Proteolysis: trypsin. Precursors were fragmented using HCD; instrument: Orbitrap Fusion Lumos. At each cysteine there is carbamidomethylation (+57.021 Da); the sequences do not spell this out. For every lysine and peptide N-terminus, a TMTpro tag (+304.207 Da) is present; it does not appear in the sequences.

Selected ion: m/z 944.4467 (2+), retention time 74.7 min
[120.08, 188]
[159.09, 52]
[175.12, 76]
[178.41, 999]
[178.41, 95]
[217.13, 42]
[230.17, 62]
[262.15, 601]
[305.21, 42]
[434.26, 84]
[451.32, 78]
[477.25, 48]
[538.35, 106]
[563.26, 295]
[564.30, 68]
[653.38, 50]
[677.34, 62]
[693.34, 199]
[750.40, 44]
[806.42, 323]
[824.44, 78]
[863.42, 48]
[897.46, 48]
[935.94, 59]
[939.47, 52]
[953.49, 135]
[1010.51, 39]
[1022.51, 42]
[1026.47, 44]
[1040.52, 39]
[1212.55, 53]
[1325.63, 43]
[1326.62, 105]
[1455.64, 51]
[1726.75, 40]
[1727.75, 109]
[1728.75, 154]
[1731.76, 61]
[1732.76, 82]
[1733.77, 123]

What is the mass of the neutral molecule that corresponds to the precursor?
The expression (m/z − 1.00728) × 2 evaluates to 1886.879 Da.

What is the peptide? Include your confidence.
1. EENWSFLDWDSR - near certain

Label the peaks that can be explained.
m/z 120.08: imm. F
m/z 159.09: imm. W
m/z 175.12: y1
m/z 262.15: y2
m/z 305.21: tag ion
m/z 434.26: b1
m/z 563.26: y4
m/z 677.34: b3
m/z 863.42: b4
m/z 1325.63: b8